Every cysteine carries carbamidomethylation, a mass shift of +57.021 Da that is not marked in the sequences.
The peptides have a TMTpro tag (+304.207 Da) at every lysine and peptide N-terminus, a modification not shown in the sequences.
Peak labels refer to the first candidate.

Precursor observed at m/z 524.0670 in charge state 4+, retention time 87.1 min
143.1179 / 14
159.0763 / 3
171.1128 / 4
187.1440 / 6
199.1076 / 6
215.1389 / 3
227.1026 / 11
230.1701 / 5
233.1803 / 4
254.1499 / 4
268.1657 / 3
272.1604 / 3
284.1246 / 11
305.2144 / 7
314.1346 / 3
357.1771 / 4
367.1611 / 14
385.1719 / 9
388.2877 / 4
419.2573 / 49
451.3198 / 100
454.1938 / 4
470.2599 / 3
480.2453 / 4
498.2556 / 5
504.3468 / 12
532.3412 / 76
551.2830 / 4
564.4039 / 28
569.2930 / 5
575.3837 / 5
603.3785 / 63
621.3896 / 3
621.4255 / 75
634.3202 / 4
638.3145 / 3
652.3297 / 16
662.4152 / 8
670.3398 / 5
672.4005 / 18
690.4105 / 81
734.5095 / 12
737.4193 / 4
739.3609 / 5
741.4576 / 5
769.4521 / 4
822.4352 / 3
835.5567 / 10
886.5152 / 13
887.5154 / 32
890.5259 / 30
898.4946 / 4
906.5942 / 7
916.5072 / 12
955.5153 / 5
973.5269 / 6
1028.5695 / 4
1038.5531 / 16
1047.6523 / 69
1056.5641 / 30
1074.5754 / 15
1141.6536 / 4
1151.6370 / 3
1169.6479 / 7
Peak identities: internal-LG-CO at 143.1179, internal-AS at 159.0763, internal-LG at 171.1128, internal-TL-CO at 187.1440, internal-PE-CO at 199.1076, internal-TL at 215.1389, internal-PE at 227.1026, internal-LAS-H2O at 254.1499, internal-LAS at 272.1604, internal-PEG at 284.1246, intact tag at 305.2144, internal-SPE at 314.1346, internal-ASPE at 385.1719, b1 at 419.2573, y1 at 451.3198, internal-PEGTL at 498.2556, a2 at 504.3468, b2 at 532.3412, y2 at 564.4039, internal-PEGTLA at 569.2930, a3 at 575.3837, b3 at 603.3785, y3 at 621.4255, a4 at 662.4152, b4-H2O at 672.4005, b4 at 690.4105, y4 at 734.5095, b5-H2O at 769.4521, y5 at 835.5567, b6-H2O at 898.4946, y6 at 906.5942, b6 at 916.5072, b7-H2O at 955.5153, b7 at 973.5269, b8-H2O at 1056.5641, b8 at 1074.5754, b9-H2O at 1169.6479
Top hit: NLASPEGTLATLGLK [secure]
Mods: only the fixed ones
Chemical formula: C81[13C]14H163N19[15N]4O28
Mass error: -0.0 ppm
Bond coverage: 13 of 14
Taxon: Rattus norvegicus
Neutral mass: 2092.239 Da
Order not fixed by the main ion series: P5-E6

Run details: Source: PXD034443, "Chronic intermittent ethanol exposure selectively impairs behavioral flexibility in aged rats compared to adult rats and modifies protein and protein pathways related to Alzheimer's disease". Derived from Rattus norvegicus. Young adult (8 weeks) and aged (70 weeks) rats received ethanol or water by gavage every other day ten times, then were tested for spatial memory and behavioral flexibility. Hippocampal proteomes and phosphoproteomes were compared between ethanol- and water-treated rats within each age group using TMTpro multiplexing, with one plex per age group fractionated into many runs. Conditions of this sample: material: hippocampus; time: aged (70 weeks old at start); tmt mix: ethanol gavage and water gavage rats; fraction: 14. Proteolytic enzyme: trypsin. Instrument of acquisition: Q Exactive HF.